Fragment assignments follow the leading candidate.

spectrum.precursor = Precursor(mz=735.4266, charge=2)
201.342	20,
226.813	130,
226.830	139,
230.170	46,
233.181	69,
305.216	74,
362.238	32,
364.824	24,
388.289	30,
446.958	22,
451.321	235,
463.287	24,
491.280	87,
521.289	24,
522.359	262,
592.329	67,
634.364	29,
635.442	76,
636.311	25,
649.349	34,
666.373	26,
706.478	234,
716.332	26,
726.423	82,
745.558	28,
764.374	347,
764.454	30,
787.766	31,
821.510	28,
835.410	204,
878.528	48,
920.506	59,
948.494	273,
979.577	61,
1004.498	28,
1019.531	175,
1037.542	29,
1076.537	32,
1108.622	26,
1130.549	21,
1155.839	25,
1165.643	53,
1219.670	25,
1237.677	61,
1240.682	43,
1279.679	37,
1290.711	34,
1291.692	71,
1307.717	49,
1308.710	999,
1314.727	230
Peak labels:
mz,ion
451.321,y1
522.359,y2
635.442,y3
706.478,y4
821.510,y5
878.528,y6
979.577,y7
1108.622,y8
362.238,b1
491.280,b2
592.329,b3
649.349,b4
764.374,b5
835.410,b6
948.494,b7
1019.531,b8
463.287,a2
920.506,a7
726.423,prec-18^2
305.216,whole tag
Best match: (+304.21)-GETGDAIAK(+304.21), 0.99
Modified residues: a TMTpro tag on the N-terminus and a TMTpro tag on K9
Formula: C51[13C]14H110N12[15N]4O21
Calculated monoisotopic mass: 1468.8383 Da
Cleavages seen: 8 of 8
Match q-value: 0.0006
Observed mass: 1468.839 Da
Specificity: one end was not made by the enzyme
Order not fixed by the main ion series: none

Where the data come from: The enzyme used for digestion was trypsin. Spectrometer: Orbitrap Fusion Lumos.